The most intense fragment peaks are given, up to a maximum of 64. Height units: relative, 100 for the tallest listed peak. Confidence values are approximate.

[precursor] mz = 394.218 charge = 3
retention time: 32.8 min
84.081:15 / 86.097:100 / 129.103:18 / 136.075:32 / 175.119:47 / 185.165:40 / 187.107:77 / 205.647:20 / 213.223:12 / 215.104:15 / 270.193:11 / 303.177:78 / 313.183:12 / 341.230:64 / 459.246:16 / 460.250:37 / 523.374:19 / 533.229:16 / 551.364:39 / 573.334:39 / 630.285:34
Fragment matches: y1 +R 175.119, y2 +Q 303.177, y4 +DD 533.229, y5 +P 630.285, b2 +LR 270.193, b3 +A 341.230, b5 +PL 551.364, a5 523.374, imm L/I 86.097
Putative peptide: LRAPLPDDQR
Confidence in the match: 0.99
PTMs: none
Elemental formula: C50H85N17O16
Share of listed intensity explained: 55%
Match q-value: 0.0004
Precursor neutral mass: 1179.632 Da

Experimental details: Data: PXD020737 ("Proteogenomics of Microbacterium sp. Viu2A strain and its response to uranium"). The biological source of the sample is Microbacterium sp. Sample details: strain: Viu2A. The protein sample was treated with trypsin for digestion. Which instrument? Q Exactive HF.